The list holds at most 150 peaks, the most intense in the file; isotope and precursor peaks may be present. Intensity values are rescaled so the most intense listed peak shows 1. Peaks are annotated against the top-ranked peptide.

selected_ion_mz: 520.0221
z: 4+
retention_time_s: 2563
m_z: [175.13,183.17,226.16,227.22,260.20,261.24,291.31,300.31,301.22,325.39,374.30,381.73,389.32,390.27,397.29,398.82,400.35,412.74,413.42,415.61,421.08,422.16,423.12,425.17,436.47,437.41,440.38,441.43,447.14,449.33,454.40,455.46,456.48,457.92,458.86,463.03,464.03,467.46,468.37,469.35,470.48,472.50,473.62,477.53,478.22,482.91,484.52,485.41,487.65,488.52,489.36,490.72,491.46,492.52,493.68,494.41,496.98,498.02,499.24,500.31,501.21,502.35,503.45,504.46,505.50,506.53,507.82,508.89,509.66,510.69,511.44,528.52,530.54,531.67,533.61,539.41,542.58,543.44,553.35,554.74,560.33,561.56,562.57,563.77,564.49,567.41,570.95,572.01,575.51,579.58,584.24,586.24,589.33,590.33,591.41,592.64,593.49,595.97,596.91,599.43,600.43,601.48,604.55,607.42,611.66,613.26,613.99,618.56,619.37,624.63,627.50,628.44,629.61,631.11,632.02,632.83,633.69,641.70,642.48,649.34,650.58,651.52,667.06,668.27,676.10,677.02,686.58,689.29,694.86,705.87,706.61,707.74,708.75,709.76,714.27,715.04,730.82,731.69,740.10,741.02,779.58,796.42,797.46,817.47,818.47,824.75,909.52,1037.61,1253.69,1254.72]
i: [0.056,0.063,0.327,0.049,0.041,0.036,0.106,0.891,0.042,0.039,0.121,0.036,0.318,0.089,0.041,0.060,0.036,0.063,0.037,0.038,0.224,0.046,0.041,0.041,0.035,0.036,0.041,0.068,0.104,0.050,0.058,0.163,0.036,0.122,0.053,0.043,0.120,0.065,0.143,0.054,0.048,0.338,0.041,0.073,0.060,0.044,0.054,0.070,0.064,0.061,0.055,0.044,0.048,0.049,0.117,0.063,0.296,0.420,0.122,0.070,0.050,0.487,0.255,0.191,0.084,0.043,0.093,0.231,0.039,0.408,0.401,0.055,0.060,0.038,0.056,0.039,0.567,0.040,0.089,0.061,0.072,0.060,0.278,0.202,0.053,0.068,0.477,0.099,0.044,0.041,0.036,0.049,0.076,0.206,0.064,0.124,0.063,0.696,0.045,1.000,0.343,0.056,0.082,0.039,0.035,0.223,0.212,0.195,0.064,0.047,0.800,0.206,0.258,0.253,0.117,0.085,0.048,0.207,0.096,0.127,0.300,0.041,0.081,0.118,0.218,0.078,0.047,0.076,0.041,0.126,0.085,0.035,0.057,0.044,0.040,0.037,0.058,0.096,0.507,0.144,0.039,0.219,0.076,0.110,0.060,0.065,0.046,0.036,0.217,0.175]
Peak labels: 175.13 y1 +R | 389.32 y3 +TL | 502.35 y4 +L | 599.43 y5 +P | 300.31 y5++ | 498.02 y9++ | 562.57 y10++ +E | 631.11 y11++ +H | 421.08 y11+++ | 464.03 y12+++ +Q | 496.98 y13+++ +V | 595.97 y15+++ +C(+57.02)H | 590.33 b4 | 689.29 b5 +V | 817.47 b6 +Q | 570.95 b9++ +HEG | 1253.69 b10 +L | 627.50 b10++ | 676.10 b11++ +P | 740.10 b12++ +K | 667.06 b11-H2O++ | 425.17 a3 | 542.58 b8++ or y14+++ | 390.27 y3 isotope | 591.41 b4 isotope | 600.43 y5 isotope | 818.47 b6 isotope | 1254.72 b10 isotope
Top hit: (+27.99)-YTC(+57.02)HVQHEGLPKPLTLR 0.75 / YT(+27.99)C(+57.02)HVQHEGLPKPLTLR 0.10
Observed mass: 2076.059 Da

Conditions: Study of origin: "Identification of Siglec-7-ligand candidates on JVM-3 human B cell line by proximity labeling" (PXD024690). The sample comes from Homo sapiens. Proximity labeling was used to identify Siglec-7 counterreceptor proteins on the chronic lymphocytic leukemia B cell line JVM-3. Cells were labeled with peroxidase-complexed wild-type Siglec-7-Fc or the binding-deficient Siglec-7(R124A)-Fc control, and biotinylated proteins were captured and identified by LC-MS/MS. Recorded for this sample: strain: JVM-3; material: cells; treatment: Siglec-7-Fc bait; extract: streptavidin pull-down of proximity-biotinylated proteins. The protease here was trypsin. The spectra come from LTQ Orbitrap Elite, and fragmentation was by CID. The fragment scans are low resolution (about ±0.5 m/z).